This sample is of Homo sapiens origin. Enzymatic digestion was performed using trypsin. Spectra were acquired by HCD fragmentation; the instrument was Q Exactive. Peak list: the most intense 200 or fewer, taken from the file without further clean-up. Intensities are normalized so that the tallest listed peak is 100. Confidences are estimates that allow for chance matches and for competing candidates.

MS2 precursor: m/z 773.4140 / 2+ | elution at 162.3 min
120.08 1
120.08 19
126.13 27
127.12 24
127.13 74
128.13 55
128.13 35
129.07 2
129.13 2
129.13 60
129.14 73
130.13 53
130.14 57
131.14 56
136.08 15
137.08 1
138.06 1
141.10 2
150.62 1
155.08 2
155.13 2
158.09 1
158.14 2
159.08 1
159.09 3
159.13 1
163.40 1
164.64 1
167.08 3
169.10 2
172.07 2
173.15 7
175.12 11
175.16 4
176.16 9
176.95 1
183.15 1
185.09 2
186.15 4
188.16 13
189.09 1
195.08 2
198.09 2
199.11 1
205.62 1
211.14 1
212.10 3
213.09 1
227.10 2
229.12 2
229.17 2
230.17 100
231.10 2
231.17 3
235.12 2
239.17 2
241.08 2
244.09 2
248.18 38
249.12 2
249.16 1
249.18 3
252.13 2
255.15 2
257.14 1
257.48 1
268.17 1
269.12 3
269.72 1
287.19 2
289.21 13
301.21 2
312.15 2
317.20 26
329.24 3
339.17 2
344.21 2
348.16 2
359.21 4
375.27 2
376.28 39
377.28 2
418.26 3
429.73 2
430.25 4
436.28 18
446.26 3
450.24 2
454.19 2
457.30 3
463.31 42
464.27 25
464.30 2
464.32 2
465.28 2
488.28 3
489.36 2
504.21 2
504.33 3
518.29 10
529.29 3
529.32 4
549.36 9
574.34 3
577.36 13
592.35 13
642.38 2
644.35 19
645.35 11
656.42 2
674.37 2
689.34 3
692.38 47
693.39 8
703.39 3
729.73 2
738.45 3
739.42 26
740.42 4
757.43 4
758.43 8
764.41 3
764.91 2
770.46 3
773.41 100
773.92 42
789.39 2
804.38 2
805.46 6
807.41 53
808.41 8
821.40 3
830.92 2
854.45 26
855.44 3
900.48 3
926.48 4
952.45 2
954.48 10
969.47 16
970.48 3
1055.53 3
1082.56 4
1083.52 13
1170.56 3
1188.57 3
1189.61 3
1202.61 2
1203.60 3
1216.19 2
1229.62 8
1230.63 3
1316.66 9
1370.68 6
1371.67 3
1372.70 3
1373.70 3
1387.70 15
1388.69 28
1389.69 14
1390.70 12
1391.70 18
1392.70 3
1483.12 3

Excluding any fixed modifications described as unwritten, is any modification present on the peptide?
Yes, as follows: a TMT 6/10/11-plex tag on the N-terminus and a TMT 6/10/11-plex tag on K9.

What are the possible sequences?
1. [+229.1629]-SFLDDFESK[+229.1629] (high)

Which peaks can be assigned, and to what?
| m/z | ion |
|---|---|
| 120.08 | imm. F |
| 126.13 | reporter |
| 127.12 | reporter |
| 127.13 | reporter |
| 128.13 | reporter |
| 128.13 | reporter |
| 129.13 | reporter |
| 129.13 | reporter |
| 129.14 | reporter |
| 130.13 | reporter |
| 130.14 | reporter |
| 131.14 | reporter |
| 229.12 | int LD |
| 230.17 | cleaved tag |
| 231.17 | cleaved tag iso1 |
| 289.21 | a1+ |
| 317.20 | b1+ |
| 376.28 | y1+ |
| 377.28 | y1+ iso1 |
| 436.28 | a2+ |
| 446.26 | b2-H2O+ |
| 463.31 | y2+ |
| 464.27 | b2+ |
| 464.32 | y2+ iso1 |
| 465.28 | b2+ iso1 |
| 549.36 | a3+ |
| 574.34 | y3-H2O+ |
| 577.36 | b3+ |
| 592.35 | y3+ |
| 674.37 | b4-H2O+ |
| 692.38 | b4+ |
| 693.39 | b4+ iso1 |
| 739.42 | y4+ |
| 740.42 | y4+ iso1 |
| 764.41 | precursor-H2O++ |
| 764.91 | precursor-H2O++ iso1 |
| 773.41 | precursor++ |
| 773.92 | precursor++ iso1 |
| 789.39 | b5-H2O+ |
| 807.41 | b5+ |
| 808.41 | b5+ iso1 |
| 854.45 | y5+ |
| 855.44 | y5+ iso1 |
| 926.48 | a6+ |
| 952.45 | y6-NH3+ |
| 954.48 | b6+ |
| 969.47 | y6+ |
| 970.48 | y6+ iso1 |
| 1055.53 | a7+ |
| 1082.56 | y7+ |
| 1083.52 | b7+ |
| 1170.56 | b8+ |
| 1229.62 | y8+ |
| 1230.63 | y8+ iso1 |

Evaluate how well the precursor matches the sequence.
The calculated m/z is 773.4137, so the error is +0.4 ppm.

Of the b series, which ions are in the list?
b1, b2, b3, b4, b5, b6, b7 and b8.

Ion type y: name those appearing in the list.
y1, y2, y3, y4, y5, y6, y7 and y8.

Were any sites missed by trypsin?
None present.